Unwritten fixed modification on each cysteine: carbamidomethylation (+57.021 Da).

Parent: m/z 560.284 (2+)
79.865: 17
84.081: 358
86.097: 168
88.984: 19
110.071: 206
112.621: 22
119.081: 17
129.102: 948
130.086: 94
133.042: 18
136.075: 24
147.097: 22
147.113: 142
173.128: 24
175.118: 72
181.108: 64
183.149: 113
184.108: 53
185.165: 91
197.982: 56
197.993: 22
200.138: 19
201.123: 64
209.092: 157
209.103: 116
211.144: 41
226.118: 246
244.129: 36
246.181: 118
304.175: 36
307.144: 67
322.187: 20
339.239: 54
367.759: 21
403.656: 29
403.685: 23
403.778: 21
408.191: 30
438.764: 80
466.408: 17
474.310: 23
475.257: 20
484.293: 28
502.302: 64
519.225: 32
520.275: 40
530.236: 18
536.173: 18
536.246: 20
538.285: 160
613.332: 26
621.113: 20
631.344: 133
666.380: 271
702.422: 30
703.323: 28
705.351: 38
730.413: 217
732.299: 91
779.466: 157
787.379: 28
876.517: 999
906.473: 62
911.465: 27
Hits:
* HAIYVQTCK, 99%
Modifications: only the fixed ones
Elemental formula: C49H78N14O14S
Calculated monoisotopic mass: 1118.5543 Da
Organism: Schistosoma mansoni
Assignments: 147.113 y1 +K, 307.144 y2 +C, 408.191 y3 +T, 536.246 y4 +Q, 911.465 y7 +IYV, 209.103 b2 +HA, 322.187 b3 +I, 129.102 y1-H2O, 130.086 y1-NH3, 519.225 y4-NH3, 304.175 b3-H2O, 181.108 a2, 84.081 immonium K-NH3, 86.097 immonium L/I, 110.071 immonium H, 133.042 immonium C(cam), 136.075 immonium Y
Probable second peptide in the scan: DKPIKYEVK (2+), giving 244.129 b2, 246.181 y2, 538.285 y4, 666.380 y5, 779.466 y6, 876.517 y7

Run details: Species of origin: Schistosoma mansoni. The sample: material: esophageal fragment of adult worm; time: adult, 45 days after mouse infection. Cleavage enzyme: trypsin. Instrument of acquisition: Q Exactive HF.